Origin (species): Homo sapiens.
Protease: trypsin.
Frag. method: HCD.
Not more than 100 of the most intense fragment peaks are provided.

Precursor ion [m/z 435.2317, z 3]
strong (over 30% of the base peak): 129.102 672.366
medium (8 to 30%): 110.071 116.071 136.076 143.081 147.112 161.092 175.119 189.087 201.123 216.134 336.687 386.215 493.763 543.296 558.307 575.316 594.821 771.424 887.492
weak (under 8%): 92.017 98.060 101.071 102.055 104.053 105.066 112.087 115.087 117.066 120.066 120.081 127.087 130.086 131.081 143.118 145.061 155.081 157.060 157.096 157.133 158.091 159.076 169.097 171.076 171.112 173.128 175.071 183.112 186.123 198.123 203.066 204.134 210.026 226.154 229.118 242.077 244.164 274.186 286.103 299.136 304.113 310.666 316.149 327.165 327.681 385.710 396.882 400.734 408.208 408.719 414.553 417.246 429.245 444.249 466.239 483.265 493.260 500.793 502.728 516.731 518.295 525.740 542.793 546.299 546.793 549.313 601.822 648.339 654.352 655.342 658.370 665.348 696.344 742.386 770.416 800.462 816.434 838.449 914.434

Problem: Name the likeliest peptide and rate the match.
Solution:
#1 TSN(deam)ISKPGTLER, high

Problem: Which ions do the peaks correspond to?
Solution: imm. E 102.055, imm. R-NH3 112.087, y1-NH3 158.091, a2 161.092, b2-H2O 171.076, y1 175.119, b2 189.087, b3-H2O 286.103, b3 304.113, internal-SN(deam)I 316.149, y6-H2O^2 327.681, y6^2 336.687, y7^2 400.734, y3 417.246, y8^2 444.249, y9^2 500.793, y4 518.295, y10^2 558.307, y5 575.316, y11^2 601.822, y6-H2O 654.352, y6-NH3 655.342, y6 672.366, y7 800.462, y8 887.492

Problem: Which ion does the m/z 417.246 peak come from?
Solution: Peak at m/z 417.246, assigned y3: the last 3 residues (LER), charge 1+.

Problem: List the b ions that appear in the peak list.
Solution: b2 and b3.